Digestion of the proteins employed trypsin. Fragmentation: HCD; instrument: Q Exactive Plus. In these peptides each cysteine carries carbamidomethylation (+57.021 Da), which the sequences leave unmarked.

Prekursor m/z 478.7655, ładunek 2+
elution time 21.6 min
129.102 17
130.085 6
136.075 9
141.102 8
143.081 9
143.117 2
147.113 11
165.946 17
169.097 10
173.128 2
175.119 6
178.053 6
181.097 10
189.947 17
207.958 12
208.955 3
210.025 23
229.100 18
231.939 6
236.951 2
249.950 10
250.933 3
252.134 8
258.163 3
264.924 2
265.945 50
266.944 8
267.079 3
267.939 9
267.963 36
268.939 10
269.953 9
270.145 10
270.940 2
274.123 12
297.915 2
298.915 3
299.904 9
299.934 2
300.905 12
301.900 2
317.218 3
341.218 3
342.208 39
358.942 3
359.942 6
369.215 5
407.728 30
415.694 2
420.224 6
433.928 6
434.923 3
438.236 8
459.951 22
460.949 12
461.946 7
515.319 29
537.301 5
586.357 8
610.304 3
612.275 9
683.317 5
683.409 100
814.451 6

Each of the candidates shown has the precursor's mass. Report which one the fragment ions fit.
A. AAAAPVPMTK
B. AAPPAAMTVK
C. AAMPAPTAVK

Choice C (AAMPAPTAVK). Compare the matched b and y ions: 4 for A, 5 for B and 11 for C.

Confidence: very high
Peak annotations: 147.113 = y1 +K, 317.218 = y3 +AV, 515.319 = y5 +PT, 258.163 = y5²⁺, 586.357 = y6 +A, 683.409 = y7 +P, 342.208 = y7²⁺, 814.451 = y8 +M, 407.728 = y8²⁺, 143.081 = b2 +AA, 274.123 = b3 +M, 129.102 = y1-H2O, 130.085 = y1-NH3, 252.134 = APT-H2O internal, 270.145 = APT internal, 369.215 = PTAV internal, 438.236 = PAPTA internal, 537.301 = PAPTAV internal